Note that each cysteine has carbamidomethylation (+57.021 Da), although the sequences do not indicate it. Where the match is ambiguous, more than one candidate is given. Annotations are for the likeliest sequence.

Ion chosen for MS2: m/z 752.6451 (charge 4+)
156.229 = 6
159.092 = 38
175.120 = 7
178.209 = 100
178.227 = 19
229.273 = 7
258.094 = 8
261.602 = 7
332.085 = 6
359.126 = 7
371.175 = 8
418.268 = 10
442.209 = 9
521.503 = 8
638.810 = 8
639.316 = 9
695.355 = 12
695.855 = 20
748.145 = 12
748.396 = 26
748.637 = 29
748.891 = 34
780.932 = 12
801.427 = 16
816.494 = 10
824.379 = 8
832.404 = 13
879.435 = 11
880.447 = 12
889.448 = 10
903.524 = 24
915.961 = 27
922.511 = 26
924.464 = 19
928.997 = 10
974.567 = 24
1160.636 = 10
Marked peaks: 159.092 imm W; 371.175 internal-LPC; 418.268 y4; 442.209 internal-PCLA; 638.810 b12-NH3(2+); 639.316 b12-NH3(2+)+i; 695.355 b13-NH3(2+); 695.855 b13-NH3(2+)+i; 748.145 prec-H2O(4+); 748.396 prec-NH3(4+); 801.427 y15(2+); 816.494 y8; 832.404 b15(2+); 903.524 y9; 924.464 b17(2+); 974.567 y10; 1160.636 y11
Sequences that fit:
* QYQGHLAVTTHGLPCLAWASAQAKALSK (90%)
Modified residues: only the fixed ones
Formula: C134H211N39O38S
Calculated mass: 3006.5498 Da
Mass error: +0.5 ppm
Matched intensity: 43%
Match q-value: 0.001

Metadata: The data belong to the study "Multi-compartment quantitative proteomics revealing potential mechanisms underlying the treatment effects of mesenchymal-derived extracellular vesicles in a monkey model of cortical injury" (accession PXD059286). The sample under study is from Macaca mulatta. High Select depletion of abundant plasma proteins, detergent-cocktail extraction, precipitation and on-pellet trypsin digestion (SEPOD); nano-LC on 65 cm CSH C18 column, 180 min gradient, Orbitrap Fusion Lumos DDA, 240k MS1, HCD MS2 in Orbitrap. Sample details: material: depleted plasma; health: cortical injury of primary motor cortex; time: 14 days after injury (before second infusion). The digest was prepared with trypsin. MS/MS on Orbitrap Fusion Lumos, fragmentation by HCD.